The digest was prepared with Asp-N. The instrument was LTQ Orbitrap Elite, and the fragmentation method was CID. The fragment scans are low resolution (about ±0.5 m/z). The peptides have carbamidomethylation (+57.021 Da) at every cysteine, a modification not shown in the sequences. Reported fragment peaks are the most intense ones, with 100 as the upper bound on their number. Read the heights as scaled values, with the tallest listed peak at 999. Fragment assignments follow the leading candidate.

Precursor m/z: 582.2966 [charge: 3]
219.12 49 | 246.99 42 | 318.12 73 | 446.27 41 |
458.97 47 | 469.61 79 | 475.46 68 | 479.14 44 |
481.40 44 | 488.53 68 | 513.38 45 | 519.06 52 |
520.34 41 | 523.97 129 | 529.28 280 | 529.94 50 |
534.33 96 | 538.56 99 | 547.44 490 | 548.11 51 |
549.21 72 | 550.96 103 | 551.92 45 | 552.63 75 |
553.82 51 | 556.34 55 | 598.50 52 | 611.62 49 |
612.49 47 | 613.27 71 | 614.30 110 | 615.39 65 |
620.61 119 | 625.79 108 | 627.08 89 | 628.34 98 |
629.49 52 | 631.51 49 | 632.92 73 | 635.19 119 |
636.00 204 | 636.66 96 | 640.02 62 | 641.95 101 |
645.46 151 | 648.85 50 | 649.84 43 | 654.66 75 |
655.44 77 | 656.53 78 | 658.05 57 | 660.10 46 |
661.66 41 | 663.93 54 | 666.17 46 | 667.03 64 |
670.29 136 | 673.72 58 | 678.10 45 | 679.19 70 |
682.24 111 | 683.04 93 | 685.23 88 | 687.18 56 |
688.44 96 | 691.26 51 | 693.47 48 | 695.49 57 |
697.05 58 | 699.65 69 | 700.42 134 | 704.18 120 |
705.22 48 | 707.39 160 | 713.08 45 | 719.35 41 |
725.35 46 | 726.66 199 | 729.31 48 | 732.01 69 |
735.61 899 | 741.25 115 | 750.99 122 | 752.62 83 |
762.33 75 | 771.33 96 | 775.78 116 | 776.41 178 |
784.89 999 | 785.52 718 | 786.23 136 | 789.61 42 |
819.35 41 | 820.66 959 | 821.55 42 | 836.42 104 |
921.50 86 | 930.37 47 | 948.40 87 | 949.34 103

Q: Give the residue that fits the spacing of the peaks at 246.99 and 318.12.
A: The gap amounts to 71.13; the matching residue is alanine (A) at residue mass 71.04.

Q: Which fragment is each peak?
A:
688.44  y7
246.99  b2
318.12  b3
819.35  b7
529.28  b9²⁺
735.61  b13²⁺
784.89  b14²⁺
820.66  b15²⁺
547.44  b15³⁺
670.29  y7-H2O
219.12  a2

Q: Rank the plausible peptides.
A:
- DMAYKPLHTPLMAVAS (confidence 99%)

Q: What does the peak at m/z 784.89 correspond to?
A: The identity of the m/z 784.89 peak is b14²⁺: the first 14 residues (DMAYKPLHTPLMAV), charge 2+.

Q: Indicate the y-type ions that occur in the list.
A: y7.